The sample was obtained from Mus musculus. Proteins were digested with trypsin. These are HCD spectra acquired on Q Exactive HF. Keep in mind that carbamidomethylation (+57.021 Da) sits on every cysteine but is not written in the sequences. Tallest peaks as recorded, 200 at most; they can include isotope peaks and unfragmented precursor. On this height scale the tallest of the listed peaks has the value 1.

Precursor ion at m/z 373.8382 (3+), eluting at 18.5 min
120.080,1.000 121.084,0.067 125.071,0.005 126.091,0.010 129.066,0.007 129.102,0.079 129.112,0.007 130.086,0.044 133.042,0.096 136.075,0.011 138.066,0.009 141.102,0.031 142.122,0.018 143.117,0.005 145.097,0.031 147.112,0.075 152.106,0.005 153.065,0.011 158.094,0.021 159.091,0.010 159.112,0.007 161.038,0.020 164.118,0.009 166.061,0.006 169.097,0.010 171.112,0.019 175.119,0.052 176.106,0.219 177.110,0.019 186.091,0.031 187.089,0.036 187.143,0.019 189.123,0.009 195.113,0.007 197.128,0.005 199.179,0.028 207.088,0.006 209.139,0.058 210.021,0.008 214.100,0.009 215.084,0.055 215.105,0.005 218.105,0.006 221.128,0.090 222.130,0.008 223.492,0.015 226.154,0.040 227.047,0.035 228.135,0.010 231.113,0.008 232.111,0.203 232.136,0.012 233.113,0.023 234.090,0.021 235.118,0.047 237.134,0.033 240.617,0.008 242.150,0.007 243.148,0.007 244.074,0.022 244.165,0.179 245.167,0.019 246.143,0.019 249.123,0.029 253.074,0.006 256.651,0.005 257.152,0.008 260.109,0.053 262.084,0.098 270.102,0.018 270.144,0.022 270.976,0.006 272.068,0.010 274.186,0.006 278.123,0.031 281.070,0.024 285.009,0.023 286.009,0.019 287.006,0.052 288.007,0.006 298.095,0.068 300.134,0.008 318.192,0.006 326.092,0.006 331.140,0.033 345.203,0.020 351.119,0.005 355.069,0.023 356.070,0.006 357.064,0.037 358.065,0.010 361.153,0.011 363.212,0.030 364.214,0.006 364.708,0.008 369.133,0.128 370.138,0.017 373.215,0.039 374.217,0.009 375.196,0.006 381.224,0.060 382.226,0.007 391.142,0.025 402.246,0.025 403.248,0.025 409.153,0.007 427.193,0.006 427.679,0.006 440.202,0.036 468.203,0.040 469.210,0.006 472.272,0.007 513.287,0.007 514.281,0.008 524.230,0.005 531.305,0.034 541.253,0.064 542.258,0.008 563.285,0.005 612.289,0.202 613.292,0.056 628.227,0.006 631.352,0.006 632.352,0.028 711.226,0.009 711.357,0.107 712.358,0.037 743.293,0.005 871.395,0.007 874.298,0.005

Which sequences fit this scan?
- FTCVACHPK	99%

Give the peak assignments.
120.08: Imm-F | 121.08: Imm-F+i | 129.10: y1-18 | 130.09: y1-17 | 133.04: Imm-C(cam) | 143.12: internal-VA-28 | 147.11: y1 | 171.11: internal-VA | 221.13: a2 | 222.13: a2+i | 226.15: y2-18 | 231.11: b2-18 | 234.09: internal-TC-28 | 235.12: internal-HP | 244.07: internal-TC-18 | 244.17: y2 | 245.17: y2+i | 249.12: b2 | 262.08: internal-TC | 270.10: internal-CH-28 | 298.10: internal-CH | 331.14: internal-CVA | 361.15: internal-TCV | 363.21: y3-18 | 364.21: y3-18+i | 369.13: internal-ACH | 370.14: internal-ACH+i | 381.22: y3 | 382.23: y3+i | 391.14: b3-18 | 409.15: b3 | 427.68: y7-17^2 | 468.20: internal-VACH | 469.21: internal-VACH+i | 524.23: y4-17 | 541.25: y4 | 542.26: y4+i | 612.29: y5 | 613.29: y5+i | 711.36: y6 | 712.36: y6+i | 871.40: y7